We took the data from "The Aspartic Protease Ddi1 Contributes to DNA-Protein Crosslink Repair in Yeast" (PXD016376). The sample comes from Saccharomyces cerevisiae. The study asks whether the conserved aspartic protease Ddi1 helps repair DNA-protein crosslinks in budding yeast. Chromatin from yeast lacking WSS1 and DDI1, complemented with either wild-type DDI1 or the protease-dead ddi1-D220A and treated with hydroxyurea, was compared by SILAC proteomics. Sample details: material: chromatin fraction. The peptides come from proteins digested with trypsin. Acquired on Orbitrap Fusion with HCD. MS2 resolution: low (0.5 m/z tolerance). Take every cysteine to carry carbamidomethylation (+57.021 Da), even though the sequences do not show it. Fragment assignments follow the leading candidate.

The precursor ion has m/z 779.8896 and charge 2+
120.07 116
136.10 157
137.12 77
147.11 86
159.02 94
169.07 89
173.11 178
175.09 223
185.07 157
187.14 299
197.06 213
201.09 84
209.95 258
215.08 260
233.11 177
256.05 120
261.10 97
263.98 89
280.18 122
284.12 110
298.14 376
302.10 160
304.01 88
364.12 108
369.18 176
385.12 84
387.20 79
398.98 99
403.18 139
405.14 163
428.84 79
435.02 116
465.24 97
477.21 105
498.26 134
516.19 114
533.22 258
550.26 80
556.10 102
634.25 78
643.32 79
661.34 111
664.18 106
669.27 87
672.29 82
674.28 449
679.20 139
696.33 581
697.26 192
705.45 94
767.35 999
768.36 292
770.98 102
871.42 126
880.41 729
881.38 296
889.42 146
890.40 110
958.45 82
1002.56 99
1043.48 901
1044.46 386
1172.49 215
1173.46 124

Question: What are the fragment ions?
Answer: 136.10 -> imm. Y | 175.09 -> y1 | 187.14 -> a2 | 197.06 -> b2-H2O | 215.08 -> b2 | 298.14 -> b3-H2O | 304.01 -> y2 | 369.18 -> b4-H2O | 405.14 -> y3 | 498.26 -> b5-H2O | 516.19 -> b5 | 533.22 -> y4 | 661.34 -> b6-H2O | 679.20 -> b6 | 696.33 -> y5 | 697.26 -> y5 M+1 | 767.35 -> y6 | 768.36 -> y6 M+1 | 770.98 -> p-H2O(2+) | 880.41 -> y7 | 881.38 -> y7 M+1 | 1043.48 -> y8 | 1044.46 -> y8 M+1 | 1172.49 -> y9 | 1173.46 -> y9 M+1

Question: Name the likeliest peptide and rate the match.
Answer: LTTAEYLAYQTER (confidence 99%)